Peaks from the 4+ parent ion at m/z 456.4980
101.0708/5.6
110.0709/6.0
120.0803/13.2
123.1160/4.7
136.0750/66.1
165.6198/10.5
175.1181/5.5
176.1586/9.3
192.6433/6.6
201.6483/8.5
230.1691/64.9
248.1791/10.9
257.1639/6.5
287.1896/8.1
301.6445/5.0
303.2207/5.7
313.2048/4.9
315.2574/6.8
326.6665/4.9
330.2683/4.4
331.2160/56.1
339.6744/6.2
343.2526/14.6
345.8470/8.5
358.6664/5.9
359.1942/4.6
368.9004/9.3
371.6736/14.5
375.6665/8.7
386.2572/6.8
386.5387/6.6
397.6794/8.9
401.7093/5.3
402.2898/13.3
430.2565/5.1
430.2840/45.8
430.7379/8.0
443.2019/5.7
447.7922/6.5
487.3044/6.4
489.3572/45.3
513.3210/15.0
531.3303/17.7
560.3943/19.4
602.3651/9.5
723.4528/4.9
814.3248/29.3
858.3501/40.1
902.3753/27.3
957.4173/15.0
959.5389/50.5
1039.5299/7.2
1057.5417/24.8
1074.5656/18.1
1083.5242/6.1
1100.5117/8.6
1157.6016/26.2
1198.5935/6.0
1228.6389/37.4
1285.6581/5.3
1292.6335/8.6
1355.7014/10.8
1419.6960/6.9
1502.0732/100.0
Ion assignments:
136.08 → imm. Y
230.17 → intact tag
303.22 → a1
331.22 → b1
402.29 → a2
430.28 → b2
489.36 → y2
513.32 → b3-H2O
531.33 → b3
560.39 → y3
602.37 → b4
723.45 → y4
902.38 → b6
1057.54 → y7-NH3
1074.57 → y7
1100.51 → b8
1157.60 → y8-CH4SO
1228.64 → y9-CH4SO
1292.63 → y9
Proposed sequence: [TMT6plex]-TVTAM[Oxidation]DVVYALK[TMT6plex] with a calcium ion in place of two protons (+37.947 Da); the site is not settled (confidence 0.90)
Precursor neutral mass: 1821.963 Da

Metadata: The analysed material came from Nematostella vectensis. Experimental condition: material: decellularized mesoglea (extracellular matrix). Cleavage enzyme: trypsin. Spectra from Q Exactive.